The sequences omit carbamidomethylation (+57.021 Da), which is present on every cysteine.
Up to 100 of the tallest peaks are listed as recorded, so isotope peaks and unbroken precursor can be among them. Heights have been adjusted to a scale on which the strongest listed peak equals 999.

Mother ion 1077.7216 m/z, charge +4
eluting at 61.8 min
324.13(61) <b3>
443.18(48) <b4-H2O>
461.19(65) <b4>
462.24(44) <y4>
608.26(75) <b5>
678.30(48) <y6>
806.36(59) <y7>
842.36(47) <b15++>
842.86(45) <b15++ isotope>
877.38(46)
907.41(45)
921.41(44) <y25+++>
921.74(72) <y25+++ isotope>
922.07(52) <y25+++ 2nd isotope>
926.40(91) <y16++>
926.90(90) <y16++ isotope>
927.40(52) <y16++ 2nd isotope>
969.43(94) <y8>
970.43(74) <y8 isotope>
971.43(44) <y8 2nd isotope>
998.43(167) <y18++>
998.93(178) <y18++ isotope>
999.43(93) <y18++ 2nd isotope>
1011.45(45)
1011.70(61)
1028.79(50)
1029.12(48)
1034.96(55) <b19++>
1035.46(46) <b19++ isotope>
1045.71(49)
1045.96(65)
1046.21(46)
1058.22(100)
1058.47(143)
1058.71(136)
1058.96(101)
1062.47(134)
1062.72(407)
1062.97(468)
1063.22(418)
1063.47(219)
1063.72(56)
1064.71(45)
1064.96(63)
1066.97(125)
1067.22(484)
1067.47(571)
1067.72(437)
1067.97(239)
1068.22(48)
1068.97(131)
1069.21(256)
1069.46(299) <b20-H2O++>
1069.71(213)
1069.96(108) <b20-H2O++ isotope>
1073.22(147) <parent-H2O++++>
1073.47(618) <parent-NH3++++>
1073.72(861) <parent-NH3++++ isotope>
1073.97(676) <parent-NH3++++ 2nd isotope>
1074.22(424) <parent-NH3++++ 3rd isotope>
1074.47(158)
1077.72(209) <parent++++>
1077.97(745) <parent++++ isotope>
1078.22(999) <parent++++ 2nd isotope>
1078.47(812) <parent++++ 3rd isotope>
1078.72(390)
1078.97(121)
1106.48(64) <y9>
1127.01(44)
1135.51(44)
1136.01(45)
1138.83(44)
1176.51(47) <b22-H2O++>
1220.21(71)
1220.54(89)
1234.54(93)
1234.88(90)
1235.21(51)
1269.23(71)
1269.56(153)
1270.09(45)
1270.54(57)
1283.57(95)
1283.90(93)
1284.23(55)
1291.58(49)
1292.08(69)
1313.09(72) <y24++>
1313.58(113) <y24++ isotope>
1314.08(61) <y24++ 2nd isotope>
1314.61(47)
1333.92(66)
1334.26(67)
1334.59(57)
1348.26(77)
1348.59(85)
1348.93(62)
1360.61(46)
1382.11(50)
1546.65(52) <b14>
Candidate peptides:
#1 EHGHFSSLSQDSAYHSGIQSR[Deamidated]GSPHSSSSYHYQSEGTER (confidence 90%)
Modifications: citrullination on R21
Theoretical neutral mass: 4306.8561 Da
Backbone bonds with an ion: 13 of 38
Precursor neutral mass: 4306.857 Da
Stretches of unproven order: E1-G3, S6-Y14, S16-Q19, S20-R21, G22-S23, P24-Y30, S34-E35, G36-R39

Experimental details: This one is from Homo sapiens. Recorded for this sample: material: reconstructed human epidermis. Protein digestion was performed with trypsin. Spectra from Q Exactive HF.